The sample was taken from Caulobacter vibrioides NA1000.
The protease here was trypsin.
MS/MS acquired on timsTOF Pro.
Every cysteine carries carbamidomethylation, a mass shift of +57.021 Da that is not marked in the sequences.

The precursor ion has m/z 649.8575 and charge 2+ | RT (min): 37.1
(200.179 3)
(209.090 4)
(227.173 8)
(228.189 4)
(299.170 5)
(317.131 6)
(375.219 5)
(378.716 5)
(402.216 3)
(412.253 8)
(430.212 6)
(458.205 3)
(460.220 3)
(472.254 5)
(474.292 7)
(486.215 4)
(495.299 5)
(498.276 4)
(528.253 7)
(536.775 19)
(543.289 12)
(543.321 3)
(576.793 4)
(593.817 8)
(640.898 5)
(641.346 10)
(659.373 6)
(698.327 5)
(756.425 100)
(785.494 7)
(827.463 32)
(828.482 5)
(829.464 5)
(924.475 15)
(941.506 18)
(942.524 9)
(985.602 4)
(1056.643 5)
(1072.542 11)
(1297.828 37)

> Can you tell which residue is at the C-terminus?
Lysine, K.

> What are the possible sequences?
1) LLMNAPANVLDK - 99%

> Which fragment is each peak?
375.219 y3, 474.292 y4, 659.373 y6, 756.425 y7, 378.716 y7++, 827.463 y8, 941.506 y9, 1072.542 y10, 536.775 y10++, 227.173 b2, 472.254 b4, 543.289 b5, 924.475 y9-NH3, 528.253 y10-NH3++, 641.346 precursor-NH3++, 430.212 int LMNA